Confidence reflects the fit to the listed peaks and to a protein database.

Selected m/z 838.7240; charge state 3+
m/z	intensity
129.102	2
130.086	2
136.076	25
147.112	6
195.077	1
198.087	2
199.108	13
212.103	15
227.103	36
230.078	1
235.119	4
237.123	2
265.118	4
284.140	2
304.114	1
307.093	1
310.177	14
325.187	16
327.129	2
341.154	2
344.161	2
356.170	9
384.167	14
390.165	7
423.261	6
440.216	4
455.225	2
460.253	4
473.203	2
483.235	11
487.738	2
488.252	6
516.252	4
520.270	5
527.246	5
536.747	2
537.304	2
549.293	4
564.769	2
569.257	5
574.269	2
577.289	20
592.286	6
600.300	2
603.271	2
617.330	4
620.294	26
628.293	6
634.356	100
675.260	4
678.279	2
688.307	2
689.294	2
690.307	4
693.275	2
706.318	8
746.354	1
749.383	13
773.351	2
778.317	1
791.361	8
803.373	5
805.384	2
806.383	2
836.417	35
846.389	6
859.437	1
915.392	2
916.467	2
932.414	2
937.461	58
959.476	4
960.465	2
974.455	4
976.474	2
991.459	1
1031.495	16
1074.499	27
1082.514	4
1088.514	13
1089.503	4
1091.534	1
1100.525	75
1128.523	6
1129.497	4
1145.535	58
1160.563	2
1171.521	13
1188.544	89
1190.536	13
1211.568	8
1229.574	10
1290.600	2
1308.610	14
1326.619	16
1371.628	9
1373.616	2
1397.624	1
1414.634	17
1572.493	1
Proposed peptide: (carb)-GPWVHPEIDNPEYTSDPNLYK 85%
Elemental formula: C114H160N28O37; Explained intensity: 74%; Bonds covered: 19 of 20; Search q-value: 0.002; Organism: Trichoplusia ni; Order not shown by the fragments: P6-E7
Annotated peaks:
129.102,y1-H2O+
130.086,y1-NH3+
136.076,imm(Y)
147.112,y1+
198.087,b2+
199.108,internal-PE-CO
212.103,internal-NP
227.103,internal-PE
230.078,internal-DN
235.119,internal-HP
237.123,internal-YT-CO
265.118,internal-YT
284.140,internal-PW
304.114,internal-TSD
310.177,y2+
325.187,internal-PNL
327.129,internal-DNP
356.170,a3+
384.167,b3+
390.165,internal-PEY
423.261,y3+
440.216,internal-IDNP
483.235,b4+
488.252,internal-PNLY
520.270,y4-NH3+
537.304,y4+
569.257,internal-PEIDN
617.330,y5-NH3+
620.294,b5+
634.356,y5+
693.275,internal-PEYTSD
749.383,y6+
805.384,y20+++
836.417,y7+
846.389,b7+
937.461,y8+
959.476,b8+
1074.499,b9+
1082.514,y9-H2O+
1100.525,y9+
1171.521,b10-NH3+
1188.544,b10+
1211.568,y10-H2O+
1229.574,y10+
1308.610,y11-H2O+
1326.619,y11+
1397.624,b12-NH3+
1414.634,b12+

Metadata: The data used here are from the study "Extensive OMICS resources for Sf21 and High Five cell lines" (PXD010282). Species in the dataset: Spodoptera frugiperda and Trichoplusia ni. The sample: strain: High Five; material: cells; extract: tryptic peptides, high pH reversed-phase prefractionated; method: MaxQuant Andromeda peak list, HCD FTMS. Protease used: trypsin. Charge deconvolution was applied to those fragments whose charge was readable.